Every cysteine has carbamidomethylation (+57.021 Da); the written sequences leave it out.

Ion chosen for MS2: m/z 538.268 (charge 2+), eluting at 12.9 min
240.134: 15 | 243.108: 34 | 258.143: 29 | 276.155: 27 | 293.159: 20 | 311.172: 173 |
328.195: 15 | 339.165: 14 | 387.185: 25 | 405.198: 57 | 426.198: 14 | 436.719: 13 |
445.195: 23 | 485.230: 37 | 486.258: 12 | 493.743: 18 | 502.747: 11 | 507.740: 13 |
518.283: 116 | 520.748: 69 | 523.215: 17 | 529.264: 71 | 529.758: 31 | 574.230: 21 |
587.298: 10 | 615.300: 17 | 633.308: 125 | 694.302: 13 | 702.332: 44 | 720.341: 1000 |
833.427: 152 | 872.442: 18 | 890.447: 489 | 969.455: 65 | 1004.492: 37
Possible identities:
1. ANGISDLEEK (confidence 0.99)
Mods: none
Calculated monoisotopic mass: 1074.5193 Da
Intensity explained: 83%
Marked peaks: 243.11 b3; 258.14 y2-H2O; 276.16 y2; 339.17 b4-NH3; 387.19 y3-H2O; 405.20 y3; 426.20 b5-NH3; 436.72 y8-H2O^2; 445.20 int(SDLE); 493.74 y9-H2O^2; 502.75 y9^2; 518.28 y4; 529.26 precursor-H2O^2; 529.76 precursor-NH3^2; 615.30 y5-H2O; 633.31 y5; 702.33 y6-H2O; 720.34 y6; 833.43 y7; 872.44 y8-H2O; 890.45 y8; 1004.49 y9

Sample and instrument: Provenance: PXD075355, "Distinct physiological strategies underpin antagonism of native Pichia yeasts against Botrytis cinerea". The study covers Pichia kudriavzevii and Pichia kluyveri. The protease used was trypsin. What were the spectra measured on? timsTOF Pro.